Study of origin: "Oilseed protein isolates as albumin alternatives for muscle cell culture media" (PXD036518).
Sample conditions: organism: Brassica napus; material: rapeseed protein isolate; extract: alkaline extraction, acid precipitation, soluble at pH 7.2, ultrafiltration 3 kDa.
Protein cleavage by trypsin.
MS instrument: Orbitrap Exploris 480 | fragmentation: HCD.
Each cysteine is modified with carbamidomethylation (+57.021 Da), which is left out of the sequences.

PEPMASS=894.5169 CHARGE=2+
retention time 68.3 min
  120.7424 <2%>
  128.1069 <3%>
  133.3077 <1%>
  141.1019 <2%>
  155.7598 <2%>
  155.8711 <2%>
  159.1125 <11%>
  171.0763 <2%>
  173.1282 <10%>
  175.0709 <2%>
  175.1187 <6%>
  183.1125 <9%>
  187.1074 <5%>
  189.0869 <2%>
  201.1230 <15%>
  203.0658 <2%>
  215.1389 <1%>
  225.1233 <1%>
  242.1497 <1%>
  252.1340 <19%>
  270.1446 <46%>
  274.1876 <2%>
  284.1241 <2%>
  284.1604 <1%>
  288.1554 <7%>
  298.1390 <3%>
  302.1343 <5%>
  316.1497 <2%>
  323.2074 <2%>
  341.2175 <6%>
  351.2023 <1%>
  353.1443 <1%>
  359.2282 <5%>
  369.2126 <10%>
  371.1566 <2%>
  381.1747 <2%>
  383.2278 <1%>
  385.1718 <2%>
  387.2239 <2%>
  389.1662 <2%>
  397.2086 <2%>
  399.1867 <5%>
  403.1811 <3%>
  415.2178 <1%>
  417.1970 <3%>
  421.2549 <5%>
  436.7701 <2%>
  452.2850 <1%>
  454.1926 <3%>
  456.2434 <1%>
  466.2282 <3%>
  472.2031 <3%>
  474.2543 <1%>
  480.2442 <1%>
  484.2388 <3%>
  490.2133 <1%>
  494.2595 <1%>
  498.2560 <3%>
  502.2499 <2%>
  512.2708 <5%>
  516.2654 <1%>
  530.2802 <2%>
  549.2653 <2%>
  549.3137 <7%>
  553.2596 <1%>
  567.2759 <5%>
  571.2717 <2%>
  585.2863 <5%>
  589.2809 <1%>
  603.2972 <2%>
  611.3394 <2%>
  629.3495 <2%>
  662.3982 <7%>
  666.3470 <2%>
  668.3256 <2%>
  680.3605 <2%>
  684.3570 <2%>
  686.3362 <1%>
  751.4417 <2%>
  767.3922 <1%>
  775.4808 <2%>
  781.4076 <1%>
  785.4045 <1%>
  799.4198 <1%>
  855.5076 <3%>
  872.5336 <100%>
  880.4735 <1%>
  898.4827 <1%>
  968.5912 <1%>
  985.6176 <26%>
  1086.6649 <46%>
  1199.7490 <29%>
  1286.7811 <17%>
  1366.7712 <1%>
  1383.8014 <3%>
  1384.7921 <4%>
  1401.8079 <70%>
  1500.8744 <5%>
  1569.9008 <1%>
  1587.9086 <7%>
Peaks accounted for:
y7: 872.5336
y12: 1401.8079
b3-H2O: 270.1446
y9: 1086.6649
y10: 1199.7490
y8: 985.6176
y11: 1286.7811
b2: 201.1230
SV-CO internal: 159.1125
b4-H2O: 369.2126
a2: 173.1282
b2-H2O: 183.1125
y14: 1587.9086
y5: 662.3982
b3: 288.1554
y4: 549.3137
y1: 175.1187
SV internal: 187.1074
y3: 421.2549
y13: 1500.8744
a4: 359.2282
SVN(deam) internal: 302.1343
y12-NH3: 1384.7921
TSVN(deam) internal: 403.1811
b5-H2O: 484.2388
y7-NH3: 855.5076
y12-H2O: 1383.8014
N(deam)SL-H2O internal: 298.1390
N(deam)SLT internal: 417.1970
b4: 387.2239
y6: 775.4808
TS internal: 189.0869
TS-H2O internal: 171.0763
N(deam)SL internal: 316.1497
SVN(deam)S internal: 389.1662
N(deam)S-CO internal: 175.0709
b5: 502.2499
b7-H2O: 684.3570
y2: 274.1876
b6-H2O: 571.2717
N(deam)S internal: 203.0658
SVN(deam)-H2O internal: 284.1241
PILQ internal: 452.2850
b8-H2O: 785.4045
y14-H2O: 1569.9008
y8-NH3: 968.5912
b9-H2O: 898.4827
LQ internal: 242.1497
LT internal: 215.1389
VN(deam)SL internal: 415.2178
a5: 474.2543
b6: 589.2809
Sequence: VTSVN(deam)SLTLPILQFVR
Confidence: 99%
Modified residues: deamidation on N5
Chemical formula: C82H138N20O24
Explained intensity: 81%
Backbone bonds with an ion: 14 of 15